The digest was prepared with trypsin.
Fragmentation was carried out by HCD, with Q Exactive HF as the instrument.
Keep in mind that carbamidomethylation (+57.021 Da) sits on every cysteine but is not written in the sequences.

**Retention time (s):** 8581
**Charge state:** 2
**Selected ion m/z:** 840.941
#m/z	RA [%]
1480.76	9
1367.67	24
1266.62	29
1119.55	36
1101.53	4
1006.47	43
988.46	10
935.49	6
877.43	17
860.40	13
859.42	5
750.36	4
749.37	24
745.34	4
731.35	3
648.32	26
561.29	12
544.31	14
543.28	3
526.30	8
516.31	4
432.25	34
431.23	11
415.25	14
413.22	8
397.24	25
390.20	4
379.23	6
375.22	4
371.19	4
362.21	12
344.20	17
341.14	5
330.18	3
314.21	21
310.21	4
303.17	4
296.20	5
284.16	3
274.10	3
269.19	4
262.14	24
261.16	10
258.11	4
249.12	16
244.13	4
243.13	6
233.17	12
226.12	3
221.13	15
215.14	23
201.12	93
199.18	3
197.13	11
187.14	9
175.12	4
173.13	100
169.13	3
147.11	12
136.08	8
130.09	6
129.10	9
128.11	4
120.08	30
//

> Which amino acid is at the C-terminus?
It is lysine (K).

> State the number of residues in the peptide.
Number of residues: 15.

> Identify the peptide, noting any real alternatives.
SILTFLEQTSEGIDK
How sure: 99%

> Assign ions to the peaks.
147.11 y1, 262.14 y2, 375.22 y3, 432.25 y4, 561.29 y5, 648.32 y6, 749.37 y7, 877.43 y8, 1006.47 y9, 1119.55 y10, 1266.62 y11, 1367.67 y12, 1480.76 y13, 201.12 b2, 314.21 b3, 415.25 b4, 129.10 y1-H2O, 130.09 y1-NH3, 244.13 y2-H2O, 543.28 y5-H2O, 731.35 y7-H2O, 859.42 y8-H2O, 860.40 y8-NH3, 988.46 y9-H2O, 1101.53 y10-H2O, 296.20 b3-H2O, 397.24 b4-H2O, 544.31 b5-H2O, 173.13 a2, 187.14 int. LT-CO, 197.13 int. LT-H2O, 215.14 int. LT, 221.13 int. TF-CO, 233.17 int. FL-CO, 243.13 int. LE, 249.12 int. TF, 258.11 int. EQ, 261.16 int. FL, 274.10 int. SEG, 344.20 int. LTF-H2O, 362.21 int. LTF, 371.19 int. LEQ, 390.20 int. FLE, 120.08 imm(F)

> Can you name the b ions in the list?
b2, b3 and b4.

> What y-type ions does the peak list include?
y1, y2, y3, y4, y5, y6, y7, y8, y9, y10, y11, y12 and y13.